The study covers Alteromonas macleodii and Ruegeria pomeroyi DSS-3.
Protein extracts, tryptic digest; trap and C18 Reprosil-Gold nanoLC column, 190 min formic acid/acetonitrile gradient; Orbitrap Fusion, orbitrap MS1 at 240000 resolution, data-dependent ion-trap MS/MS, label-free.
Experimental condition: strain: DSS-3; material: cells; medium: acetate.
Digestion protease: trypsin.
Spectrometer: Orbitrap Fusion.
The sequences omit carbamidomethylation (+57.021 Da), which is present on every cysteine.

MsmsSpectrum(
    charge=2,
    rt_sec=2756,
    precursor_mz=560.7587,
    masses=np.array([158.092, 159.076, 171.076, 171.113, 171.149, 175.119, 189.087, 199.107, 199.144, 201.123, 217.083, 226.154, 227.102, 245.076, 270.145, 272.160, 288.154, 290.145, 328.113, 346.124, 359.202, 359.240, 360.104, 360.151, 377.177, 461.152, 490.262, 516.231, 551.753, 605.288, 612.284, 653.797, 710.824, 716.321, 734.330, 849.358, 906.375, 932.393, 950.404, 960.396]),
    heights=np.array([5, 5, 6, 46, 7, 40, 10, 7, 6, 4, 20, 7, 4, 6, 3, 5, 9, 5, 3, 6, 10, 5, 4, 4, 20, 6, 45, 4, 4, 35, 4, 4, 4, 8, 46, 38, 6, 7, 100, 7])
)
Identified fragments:
ion	m/z
y1 +R	175.119
y2 +D	290.145
y3 +S	377.177
y4 +L	490.262
y5 +D	605.288
y6 +E	734.330
y7 +D	849.358
y8 +T	950.404
b2 +AV	171.113
b3 +T	272.160
b5 +DE	516.231
y1-17	158.092
y3-17	360.151
y6-18	716.321
y8-18	932.393
prec-18(2+)	551.753
TD-28 internal	189.087
VT internal	201.123
TD internal	217.083
DE internal	245.076
TDE-18 internal	328.113
TDE internal	346.124
DED internal	360.104
TDED internal	461.152
Possible peptides: {"AVTDEDLSDR": "99%"}
Elemental formula: C44H73N13O21 | Error: -1.4 ppm | Matched intensity: 83% | Cleavages seen: 8 of 9 | Precursor neutral mass: 1119.503 Da